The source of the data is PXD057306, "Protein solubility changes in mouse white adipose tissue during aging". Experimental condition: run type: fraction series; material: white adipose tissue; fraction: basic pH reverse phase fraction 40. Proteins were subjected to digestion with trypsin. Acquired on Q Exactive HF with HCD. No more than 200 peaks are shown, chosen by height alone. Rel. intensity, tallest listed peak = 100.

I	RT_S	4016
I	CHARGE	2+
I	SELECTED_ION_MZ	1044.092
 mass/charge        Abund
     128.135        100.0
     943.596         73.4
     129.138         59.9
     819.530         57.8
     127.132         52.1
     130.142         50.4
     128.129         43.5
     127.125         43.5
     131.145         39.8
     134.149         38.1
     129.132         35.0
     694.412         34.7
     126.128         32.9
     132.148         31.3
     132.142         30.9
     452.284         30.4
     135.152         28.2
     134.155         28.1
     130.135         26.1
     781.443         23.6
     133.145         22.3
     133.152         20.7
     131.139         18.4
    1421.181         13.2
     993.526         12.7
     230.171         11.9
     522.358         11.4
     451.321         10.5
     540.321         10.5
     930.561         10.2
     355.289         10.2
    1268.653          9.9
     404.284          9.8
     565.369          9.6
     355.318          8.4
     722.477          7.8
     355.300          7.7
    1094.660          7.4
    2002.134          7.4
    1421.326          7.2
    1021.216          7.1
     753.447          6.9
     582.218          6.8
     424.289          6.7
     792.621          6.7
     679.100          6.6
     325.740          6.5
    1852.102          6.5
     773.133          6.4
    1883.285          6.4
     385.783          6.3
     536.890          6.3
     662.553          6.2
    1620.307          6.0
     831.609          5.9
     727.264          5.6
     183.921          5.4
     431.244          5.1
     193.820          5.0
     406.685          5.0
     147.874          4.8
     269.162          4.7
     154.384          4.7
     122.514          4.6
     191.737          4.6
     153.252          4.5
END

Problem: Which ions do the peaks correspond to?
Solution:
y1	451.321
y2	522.358
y4	722.477
y5	819.530
y7	1094.660
b1	452.284
b2	565.369
b3	694.412
b4	781.443
b6	993.526
b8	1268.653
y6-NH3	930.561
a1	424.289
a4	753.447
reporter ion	126.128
reporter ion	127.125
reporter ion	127.132
reporter ion	128.129
reporter ion	128.135
reporter ion	129.132
reporter ion	129.138
reporter ion	130.135
reporter ion	130.142
reporter ion	131.139
reporter ion	131.145
reporter ion	132.142
reporter ion	132.148
reporter ion	133.145
reporter ion	133.152
reporter ion	134.149
reporter ion	134.155
reporter ion	135.152

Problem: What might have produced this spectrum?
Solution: (+304.21)-FLESPDFQPSIAK(+304.21)
Assignment confidence: 99%
Also possible: none in contention

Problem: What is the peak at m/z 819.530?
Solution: Peak at m/z 819.530, assigned y5: the last 5 residues (PSIAK), charge 1+.

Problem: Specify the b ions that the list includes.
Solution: b1, b2, b3, b4, b6 and b8.

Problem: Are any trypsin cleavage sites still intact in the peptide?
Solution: It has none.

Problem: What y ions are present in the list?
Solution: y1, y2, y4, y5 and y7.